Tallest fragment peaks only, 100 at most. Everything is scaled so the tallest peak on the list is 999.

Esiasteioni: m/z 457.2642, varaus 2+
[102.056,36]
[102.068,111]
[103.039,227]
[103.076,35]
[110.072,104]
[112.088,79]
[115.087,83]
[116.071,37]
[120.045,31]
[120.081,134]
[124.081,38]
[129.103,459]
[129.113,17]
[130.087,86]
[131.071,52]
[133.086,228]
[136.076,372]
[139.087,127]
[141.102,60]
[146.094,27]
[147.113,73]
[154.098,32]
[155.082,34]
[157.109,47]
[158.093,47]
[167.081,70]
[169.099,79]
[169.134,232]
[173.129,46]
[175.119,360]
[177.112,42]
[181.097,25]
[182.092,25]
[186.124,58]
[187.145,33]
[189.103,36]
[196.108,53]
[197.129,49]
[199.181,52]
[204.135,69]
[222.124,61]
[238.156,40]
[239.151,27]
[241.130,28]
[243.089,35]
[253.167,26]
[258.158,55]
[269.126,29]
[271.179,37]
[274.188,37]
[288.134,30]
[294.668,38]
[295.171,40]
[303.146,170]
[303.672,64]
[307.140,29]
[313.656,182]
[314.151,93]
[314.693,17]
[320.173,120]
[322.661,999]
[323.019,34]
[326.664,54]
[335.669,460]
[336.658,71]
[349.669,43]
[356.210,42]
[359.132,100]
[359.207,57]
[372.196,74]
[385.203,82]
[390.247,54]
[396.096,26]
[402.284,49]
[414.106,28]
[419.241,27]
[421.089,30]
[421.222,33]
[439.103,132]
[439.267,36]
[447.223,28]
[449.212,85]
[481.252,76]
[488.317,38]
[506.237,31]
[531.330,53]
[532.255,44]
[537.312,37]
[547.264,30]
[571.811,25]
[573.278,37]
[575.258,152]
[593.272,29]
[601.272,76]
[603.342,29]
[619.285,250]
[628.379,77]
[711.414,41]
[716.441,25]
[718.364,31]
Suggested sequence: REPVASVR
Certainty: 0.90
PTMs: none | Precursor mass error: -0.3 ppm | Share of listed intensity explained: 10% | Cleavages seen: 4 of 7 | From protein: DUF7580 domain-containing protein (NCU09957, Q7S1J8) | Taxon: Neurospora crassa | Residues the ladder does not order: R1-E2, V4-S6
Peaks accounted for:
imm(E) 102.056
imm(R-NH3) 112.088
a1 129.113
y1-H2O 157.109
y1-NH3 158.093
y1 175.119
a2 258.158
b2-NH3 269.126
y2 274.188
y6++ 314.693
y5 531.330
y6 628.379

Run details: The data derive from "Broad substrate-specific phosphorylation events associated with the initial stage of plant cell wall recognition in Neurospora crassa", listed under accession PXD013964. Organism(s): Neurospora crassa. Sample conditions: strain: FGSC 2489; genotype: wild type; medium: Vogel's salts, pre-grown on 2% sucrose; treatment: D-glucose; dose: 2 mM; time: 2 minute; extract: IMAC phosphopeptide enrichment. Proteolysis: trypsin. Source instrument: Q Exactive.